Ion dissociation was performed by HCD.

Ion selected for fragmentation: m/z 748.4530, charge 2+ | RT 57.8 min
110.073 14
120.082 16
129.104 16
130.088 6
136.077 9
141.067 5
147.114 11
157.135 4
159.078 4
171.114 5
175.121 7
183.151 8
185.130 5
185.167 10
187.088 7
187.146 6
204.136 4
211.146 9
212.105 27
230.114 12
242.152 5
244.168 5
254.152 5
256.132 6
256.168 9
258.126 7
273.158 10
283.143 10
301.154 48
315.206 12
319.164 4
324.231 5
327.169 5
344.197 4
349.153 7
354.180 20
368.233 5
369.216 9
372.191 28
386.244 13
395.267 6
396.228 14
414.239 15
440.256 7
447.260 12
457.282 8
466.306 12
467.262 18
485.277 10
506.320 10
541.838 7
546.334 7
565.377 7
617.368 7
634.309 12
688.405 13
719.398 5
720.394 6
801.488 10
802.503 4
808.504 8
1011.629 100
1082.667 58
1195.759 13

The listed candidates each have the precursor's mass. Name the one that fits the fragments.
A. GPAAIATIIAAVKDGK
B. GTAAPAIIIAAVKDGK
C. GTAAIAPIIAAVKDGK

Option: C; peptide: GTAAIAPIIAAVKDGK.

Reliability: near certain
Ions assigned:
mz,ion
1011.629,y10
1082.667,y11
301.154,b4
212.105,b3-H2O
467.262,b6-H2O
129.104,y1-H2O
414.239,b5
396.228,b5-H2O
688.405,y7
1195.759,y12
386.244,a5
230.114,b3
447.260,y4
466.306,internal PIIAA
147.114,y1
485.277,b6
801.488,y8
273.158,a4
283.143,b4-H2O
506.320,y10++
211.146,internal PI
256.168,internal AAI
808.504,b9
457.282,a6
183.151,internal PI-CO
617.368,y6
546.334,y5
565.377,internal PIIAAV
541.838,y11++
395.267,internal IAPI
130.088,y1-NH3
185.130,internal AI
242.152,internal AAV
171.114,internal AV
324.231,internal PII
141.067,b2-H2O
204.136,y2
157.135,internal AI-CO
159.078,b2
319.164,y3